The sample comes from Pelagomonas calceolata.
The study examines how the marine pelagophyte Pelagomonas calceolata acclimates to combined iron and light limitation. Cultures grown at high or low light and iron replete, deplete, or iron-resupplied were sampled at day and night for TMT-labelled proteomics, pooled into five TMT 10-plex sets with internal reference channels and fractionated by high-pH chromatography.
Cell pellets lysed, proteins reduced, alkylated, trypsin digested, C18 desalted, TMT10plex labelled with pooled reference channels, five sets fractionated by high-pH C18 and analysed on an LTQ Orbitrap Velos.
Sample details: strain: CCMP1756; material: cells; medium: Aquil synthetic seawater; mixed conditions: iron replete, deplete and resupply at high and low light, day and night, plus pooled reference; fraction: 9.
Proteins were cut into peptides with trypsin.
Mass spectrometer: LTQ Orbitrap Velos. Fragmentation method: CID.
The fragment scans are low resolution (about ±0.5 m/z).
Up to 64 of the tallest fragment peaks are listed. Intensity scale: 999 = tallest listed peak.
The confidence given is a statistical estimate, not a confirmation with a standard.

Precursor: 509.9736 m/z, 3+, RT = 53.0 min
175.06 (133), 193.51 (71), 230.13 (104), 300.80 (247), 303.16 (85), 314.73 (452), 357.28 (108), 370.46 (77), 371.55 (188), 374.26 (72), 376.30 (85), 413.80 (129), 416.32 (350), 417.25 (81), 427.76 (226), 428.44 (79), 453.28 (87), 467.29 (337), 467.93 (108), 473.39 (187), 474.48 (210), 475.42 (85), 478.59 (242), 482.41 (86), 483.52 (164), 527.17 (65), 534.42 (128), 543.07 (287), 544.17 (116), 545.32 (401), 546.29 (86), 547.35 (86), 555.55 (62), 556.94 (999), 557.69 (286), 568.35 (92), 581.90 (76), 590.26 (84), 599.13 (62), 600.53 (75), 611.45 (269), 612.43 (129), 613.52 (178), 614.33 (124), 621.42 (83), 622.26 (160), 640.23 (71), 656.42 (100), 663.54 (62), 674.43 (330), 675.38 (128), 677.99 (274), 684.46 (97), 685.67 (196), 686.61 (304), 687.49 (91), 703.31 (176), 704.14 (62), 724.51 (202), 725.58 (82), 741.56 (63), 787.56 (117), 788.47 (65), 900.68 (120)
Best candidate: [+229.1629]-RLELLEEIQR - confident
Elemental formula: C64[13C]4H119N18[15N]O20 | Monoisotopic mass: 1526.8983 Da | Precursor error: +0.4 ppm | Bond coverage: 7 of 9 | Protein: Intron-binding protein aquarius (PCAL00307_LOCUS14021, A0A7S3ZYW8) | Measured neutral mass: 1526.899 Da | Order taken from the database: R1-E3
Peaks accounted for: 556.94 (b7^2+); 314.73 (b3^2+); 545.32 (y4); 416.32 (y3); 674.43 (y5); 611.45 (b3-17); 427.76 (b5^2+); 724.51 (b4-17); 371.55 (b4^2+); 613.52 (b8^2+); 483.52 (b6-18^2+); 175.06 (y1); 612.43 (b3-17 isotope); 675.38 (y5 isotope); 900.68 (y7); 787.56 (y6); 546.29 (y4 isotope); 482.41 (b2-17); 303.16 (y2); 725.58 (b4-17 isotope); 417.25 (y3 isotope); 600.53 (a3); 788.47 (y6 isotope); 527.17 (y4-18); 741.56 (b4)